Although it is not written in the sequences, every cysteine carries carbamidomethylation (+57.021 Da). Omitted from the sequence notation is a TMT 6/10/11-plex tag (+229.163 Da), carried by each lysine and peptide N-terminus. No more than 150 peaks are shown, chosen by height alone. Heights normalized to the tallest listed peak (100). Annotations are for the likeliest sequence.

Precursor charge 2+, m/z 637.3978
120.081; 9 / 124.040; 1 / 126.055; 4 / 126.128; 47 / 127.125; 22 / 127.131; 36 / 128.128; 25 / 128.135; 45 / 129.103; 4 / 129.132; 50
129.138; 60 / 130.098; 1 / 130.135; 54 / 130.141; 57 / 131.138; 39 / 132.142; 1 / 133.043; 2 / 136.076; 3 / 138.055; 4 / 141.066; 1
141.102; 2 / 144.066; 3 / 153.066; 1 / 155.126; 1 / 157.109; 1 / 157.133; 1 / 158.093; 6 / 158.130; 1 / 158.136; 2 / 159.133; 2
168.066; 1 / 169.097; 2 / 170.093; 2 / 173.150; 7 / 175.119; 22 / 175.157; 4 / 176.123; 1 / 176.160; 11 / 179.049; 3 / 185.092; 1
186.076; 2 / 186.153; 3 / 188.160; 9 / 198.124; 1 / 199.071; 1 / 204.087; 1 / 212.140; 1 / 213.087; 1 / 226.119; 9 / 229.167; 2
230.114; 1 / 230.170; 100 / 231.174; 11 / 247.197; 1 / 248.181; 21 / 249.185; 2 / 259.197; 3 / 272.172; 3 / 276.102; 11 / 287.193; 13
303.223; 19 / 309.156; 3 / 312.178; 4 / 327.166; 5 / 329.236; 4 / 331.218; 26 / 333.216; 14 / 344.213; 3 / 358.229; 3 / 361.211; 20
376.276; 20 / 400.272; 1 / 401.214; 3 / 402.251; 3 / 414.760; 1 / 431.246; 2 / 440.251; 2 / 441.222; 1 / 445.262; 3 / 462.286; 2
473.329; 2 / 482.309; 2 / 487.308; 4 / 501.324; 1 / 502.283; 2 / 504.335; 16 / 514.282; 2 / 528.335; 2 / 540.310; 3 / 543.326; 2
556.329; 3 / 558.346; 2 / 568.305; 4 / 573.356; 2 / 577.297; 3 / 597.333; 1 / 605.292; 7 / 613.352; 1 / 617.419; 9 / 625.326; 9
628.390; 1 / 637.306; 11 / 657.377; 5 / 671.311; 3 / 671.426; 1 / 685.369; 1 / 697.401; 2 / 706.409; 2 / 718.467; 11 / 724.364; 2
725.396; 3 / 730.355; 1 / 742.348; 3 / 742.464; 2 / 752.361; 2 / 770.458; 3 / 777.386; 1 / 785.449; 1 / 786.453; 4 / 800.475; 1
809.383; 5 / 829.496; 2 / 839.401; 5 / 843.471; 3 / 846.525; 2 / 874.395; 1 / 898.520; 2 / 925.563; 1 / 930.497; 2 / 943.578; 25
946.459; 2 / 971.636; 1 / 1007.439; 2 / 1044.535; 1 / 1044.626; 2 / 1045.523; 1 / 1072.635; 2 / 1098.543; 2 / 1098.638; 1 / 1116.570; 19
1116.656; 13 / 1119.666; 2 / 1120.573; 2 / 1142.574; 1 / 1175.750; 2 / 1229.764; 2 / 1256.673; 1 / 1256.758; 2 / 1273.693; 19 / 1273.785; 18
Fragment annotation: y1 +K = 376.276, y2 +Q = 504.335, y3 +I = 617.419, y4 +T = 718.467, y5 +Q = 846.525, y6 +P = 943.578, b1 +T = 331.218, b3 +PQ = 556.329, b4 +T = 657.377, b5 +I = 770.458, b6 +Q = 898.520, y2-NH3 = 487.308, y5-NH3 = 829.496, y5-H2O++ = 414.760, y6-H2O = 925.563, a1 = 303.223, a2 = 400.272, a3 = 528.335, a5 = 742.464, parent-H2O++ = 628.390, parent = 1273.785, int PQT-H2O = 309.156, int PQT = 327.166, int PQTI = 440.251, int PQTIQ = 568.305, intact tag = 230.170, reporter ion = 126.128, reporter ion = 127.125, reporter ion = 127.131, reporter ion = 128.128, reporter ion = 128.135, reporter ion = 129.132, reporter ion = 129.138, reporter ion = 130.135, reporter ion = 130.141, reporter ion = 131.138, reporter ion iso1 = 132.142, intact tag iso1 = 231.174
Best match: TPQTIQK
Confidence in the match: confident, 99%
Modified residues: only the fixed ones | Backbone bonds with an ion: 6 of 6 | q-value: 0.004 | Neutral mass: 1272.781 Da

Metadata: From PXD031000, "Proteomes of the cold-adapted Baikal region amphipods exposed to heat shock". Recorded for this sample: organism: Eulimnogammarus cyaneus; material: whole body; mixed conditions: heat shock (24.6 °C, 24 h), control 6 °C before and after exposition, pooled reference. The protease used was trypsin. Acquired on Q Exactive. Multiply charged fragments may be listed at their singly charged m/z, since the data were charge-deconvoluted.